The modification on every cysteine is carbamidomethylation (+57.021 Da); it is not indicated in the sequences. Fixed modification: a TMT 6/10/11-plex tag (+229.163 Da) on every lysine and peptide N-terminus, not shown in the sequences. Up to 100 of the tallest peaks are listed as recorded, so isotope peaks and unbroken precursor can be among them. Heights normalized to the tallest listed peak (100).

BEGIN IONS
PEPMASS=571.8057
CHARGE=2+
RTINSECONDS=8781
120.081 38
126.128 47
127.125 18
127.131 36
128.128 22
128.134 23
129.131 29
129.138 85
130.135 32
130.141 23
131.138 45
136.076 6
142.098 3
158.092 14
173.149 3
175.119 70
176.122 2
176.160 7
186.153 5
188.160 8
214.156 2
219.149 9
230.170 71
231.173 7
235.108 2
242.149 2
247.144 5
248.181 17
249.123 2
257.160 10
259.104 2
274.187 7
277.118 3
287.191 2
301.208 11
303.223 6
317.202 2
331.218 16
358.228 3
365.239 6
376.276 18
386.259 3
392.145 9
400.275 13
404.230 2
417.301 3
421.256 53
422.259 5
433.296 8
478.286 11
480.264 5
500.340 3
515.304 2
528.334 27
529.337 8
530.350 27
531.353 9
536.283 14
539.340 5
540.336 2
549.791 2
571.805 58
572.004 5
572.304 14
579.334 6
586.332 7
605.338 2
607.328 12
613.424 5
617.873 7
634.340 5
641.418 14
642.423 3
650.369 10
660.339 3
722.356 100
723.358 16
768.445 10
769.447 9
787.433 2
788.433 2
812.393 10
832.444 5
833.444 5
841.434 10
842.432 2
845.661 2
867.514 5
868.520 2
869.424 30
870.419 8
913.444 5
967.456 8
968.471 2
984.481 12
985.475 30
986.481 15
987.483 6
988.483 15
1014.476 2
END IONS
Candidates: {"TFEDFVR": 0.99}
Modified residues: only the fixed ones
Molecular formula: C50[13C]4H80N11[15N]O15
Calculated mass: 1141.5971 Da
Precursor mass error: -0.2 ppm
Intensity explained: 70%
Bond coverage: 6 of 6
Source protein: Acetyl-CoA carboxylase 1 (ACACA, Q13085)
Protein's organism: Homo sapiens
Measured neutral mass: 1141.597 Da
Ion assignments: 120.081 imm F | 126.128 reporter | 127.125 reporter | 127.131 reporter | 128.128 reporter | 128.134 reporter | 129.131 reporter | 129.138 reporter | 130.135 reporter | 130.141 reporter | 131.138 reporter | 158.092 y1-NH3 | 175.119 y1 | 176.122 y1 isotope | 219.149 int. FV-CO | 230.170 whole tag | 231.173 whole tag isotope | 247.144 int. FV | 249.123 int. FE-CO | 257.160 y2-NH3 | 274.187 y2 | 277.118 int. FE | 303.223 a1 | 331.218 b1 | 392.145 int. FED | 404.230 y3-NH3 | 421.256 y3 | 422.259 y3 isotope | 478.286 b2 | 536.283 y4 | 571.805 prec++ | 572.304 prec++ isotope | 579.334 a3 | 607.328 b3 | 722.356 b4 | 723.358 b4 isotope | 812.393 y6 | 841.434 a5 | 842.432 a5 isotope | 869.424 b5

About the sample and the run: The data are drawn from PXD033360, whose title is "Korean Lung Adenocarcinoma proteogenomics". Organism of origin: Homo sapiens. Sample conditions: material: lung tissue; clinical group: never-smoker lung adenocarcinoma without EGFR or ALK alteration; extract: tryptic peptides, high-pH reversed-phase fraction, global proteome; fraction: 18. Digestion: trypsin. MS/MS on Q Exactive, fragmentation by HCD.